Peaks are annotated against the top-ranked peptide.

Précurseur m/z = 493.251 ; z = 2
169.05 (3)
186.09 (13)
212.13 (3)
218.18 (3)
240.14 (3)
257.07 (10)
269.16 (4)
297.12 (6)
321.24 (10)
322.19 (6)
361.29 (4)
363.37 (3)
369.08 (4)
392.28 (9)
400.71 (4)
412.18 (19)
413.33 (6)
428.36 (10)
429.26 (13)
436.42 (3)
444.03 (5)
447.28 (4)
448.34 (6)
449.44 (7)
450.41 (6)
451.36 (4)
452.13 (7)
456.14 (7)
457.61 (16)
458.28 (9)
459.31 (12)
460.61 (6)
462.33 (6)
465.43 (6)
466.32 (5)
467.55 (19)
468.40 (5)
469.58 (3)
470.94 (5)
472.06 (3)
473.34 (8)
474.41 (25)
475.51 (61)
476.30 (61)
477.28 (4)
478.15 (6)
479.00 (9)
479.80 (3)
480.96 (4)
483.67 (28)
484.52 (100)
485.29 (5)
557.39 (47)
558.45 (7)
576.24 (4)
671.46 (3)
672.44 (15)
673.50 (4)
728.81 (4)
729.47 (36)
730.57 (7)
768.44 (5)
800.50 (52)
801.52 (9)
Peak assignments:
218.18 → y2
557.39 → y5
672.44 → y6
729.47 → y7
800.50 → y8
186.09 → b2
257.07 → b3
429.26 → b5
768.44 → b8
169.05 → b2-NH3
240.14 → b3-NH3
297.12 → b4-NH3
412.18 → b5-NH3
484.52 → parent-H2O 2+
413.33 → b5-NH3 13C
558.45 → y5 13C
673.50 → y6 13C
730.57 → y7 13C
801.52 → y8 13C
Peptide call: ANAGDPEIAK [firm]
Chemical formula: C41H68N12O16
Theoretical neutral mass: 984.4876 Da
Matched intensity: 46%
Bonds covered: 5 of 9
Species: Butyrivibrio fibrisolvens
Measured neutral mass: 984.487 Da

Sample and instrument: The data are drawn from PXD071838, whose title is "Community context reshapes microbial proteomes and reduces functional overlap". The protease used was trypsin. Fragmentation was done with CID. Fragment m/z values are accurate only to about 0.5.